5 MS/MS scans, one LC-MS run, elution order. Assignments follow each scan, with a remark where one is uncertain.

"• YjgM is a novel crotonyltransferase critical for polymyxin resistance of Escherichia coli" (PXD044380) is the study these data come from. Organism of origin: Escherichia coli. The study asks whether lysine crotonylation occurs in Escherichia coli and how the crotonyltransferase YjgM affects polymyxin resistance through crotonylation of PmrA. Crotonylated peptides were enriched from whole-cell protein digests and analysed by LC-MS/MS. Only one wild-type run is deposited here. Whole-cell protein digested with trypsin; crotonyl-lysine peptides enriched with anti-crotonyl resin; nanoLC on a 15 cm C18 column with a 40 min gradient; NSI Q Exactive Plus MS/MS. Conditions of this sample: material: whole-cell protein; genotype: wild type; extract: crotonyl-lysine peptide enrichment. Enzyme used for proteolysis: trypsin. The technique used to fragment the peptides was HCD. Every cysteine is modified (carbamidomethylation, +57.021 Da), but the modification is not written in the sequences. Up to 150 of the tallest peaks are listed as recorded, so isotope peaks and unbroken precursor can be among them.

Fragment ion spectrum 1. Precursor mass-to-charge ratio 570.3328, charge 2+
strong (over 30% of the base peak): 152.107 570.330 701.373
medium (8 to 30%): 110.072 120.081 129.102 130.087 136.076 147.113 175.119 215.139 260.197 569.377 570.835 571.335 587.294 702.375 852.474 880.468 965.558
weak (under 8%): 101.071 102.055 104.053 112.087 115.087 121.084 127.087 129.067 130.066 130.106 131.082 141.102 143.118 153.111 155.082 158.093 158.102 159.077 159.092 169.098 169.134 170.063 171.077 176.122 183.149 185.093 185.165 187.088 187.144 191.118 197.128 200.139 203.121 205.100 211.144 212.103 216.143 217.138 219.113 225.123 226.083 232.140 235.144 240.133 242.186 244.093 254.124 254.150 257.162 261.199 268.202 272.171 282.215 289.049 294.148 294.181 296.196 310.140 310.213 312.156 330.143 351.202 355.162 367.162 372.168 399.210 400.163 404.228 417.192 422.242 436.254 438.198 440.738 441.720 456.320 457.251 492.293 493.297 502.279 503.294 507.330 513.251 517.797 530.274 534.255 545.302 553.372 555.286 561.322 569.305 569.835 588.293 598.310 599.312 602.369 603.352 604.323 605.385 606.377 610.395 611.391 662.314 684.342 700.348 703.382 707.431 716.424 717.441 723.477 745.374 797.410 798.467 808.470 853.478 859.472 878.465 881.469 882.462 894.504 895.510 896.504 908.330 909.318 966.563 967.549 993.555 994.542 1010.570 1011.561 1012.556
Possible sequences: none found

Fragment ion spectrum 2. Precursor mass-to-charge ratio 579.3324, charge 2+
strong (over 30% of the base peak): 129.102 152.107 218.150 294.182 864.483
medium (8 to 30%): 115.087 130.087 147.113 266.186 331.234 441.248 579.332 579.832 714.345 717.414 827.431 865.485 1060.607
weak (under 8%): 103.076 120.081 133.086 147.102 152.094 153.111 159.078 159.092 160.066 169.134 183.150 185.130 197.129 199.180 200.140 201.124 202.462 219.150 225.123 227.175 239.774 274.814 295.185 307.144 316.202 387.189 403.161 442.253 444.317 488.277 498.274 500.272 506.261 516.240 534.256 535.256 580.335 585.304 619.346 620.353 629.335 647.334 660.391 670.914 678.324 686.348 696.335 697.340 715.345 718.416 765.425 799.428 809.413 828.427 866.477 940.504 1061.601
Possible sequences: no reliable match

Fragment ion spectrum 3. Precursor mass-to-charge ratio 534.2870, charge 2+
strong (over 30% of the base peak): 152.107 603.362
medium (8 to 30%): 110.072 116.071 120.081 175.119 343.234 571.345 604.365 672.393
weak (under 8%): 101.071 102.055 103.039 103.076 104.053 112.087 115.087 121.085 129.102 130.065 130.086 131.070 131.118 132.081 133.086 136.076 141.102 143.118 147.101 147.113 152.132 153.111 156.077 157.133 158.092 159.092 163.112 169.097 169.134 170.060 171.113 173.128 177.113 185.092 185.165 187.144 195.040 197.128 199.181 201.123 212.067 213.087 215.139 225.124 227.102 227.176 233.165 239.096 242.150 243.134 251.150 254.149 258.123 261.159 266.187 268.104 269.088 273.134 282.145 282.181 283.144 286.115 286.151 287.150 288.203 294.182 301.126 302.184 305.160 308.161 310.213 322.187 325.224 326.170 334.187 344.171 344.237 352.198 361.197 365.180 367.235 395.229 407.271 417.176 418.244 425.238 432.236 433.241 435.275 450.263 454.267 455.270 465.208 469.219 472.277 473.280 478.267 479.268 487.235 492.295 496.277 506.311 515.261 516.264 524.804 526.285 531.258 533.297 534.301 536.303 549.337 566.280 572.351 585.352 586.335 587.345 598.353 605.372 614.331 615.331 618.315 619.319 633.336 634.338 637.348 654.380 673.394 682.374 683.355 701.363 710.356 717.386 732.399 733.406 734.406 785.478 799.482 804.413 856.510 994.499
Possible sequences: no reliable match

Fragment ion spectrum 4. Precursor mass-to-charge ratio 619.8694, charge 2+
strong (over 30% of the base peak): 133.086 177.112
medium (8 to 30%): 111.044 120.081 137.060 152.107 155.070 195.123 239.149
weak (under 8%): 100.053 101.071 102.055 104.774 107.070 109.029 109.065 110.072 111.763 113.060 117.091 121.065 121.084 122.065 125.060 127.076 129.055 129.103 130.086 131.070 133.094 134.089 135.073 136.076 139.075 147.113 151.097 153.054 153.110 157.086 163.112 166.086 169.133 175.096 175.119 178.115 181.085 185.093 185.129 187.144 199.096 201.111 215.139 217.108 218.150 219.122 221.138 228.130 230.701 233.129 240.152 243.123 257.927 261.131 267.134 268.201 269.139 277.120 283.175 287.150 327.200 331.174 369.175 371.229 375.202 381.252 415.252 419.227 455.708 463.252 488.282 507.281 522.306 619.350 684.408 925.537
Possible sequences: unassigned

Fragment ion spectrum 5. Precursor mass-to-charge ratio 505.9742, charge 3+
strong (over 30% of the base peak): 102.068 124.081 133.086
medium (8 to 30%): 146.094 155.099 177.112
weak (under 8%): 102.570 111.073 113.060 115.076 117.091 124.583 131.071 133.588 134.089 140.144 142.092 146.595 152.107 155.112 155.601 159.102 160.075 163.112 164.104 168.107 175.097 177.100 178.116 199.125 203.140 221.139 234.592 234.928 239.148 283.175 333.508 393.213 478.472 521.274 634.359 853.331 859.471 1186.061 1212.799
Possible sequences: none found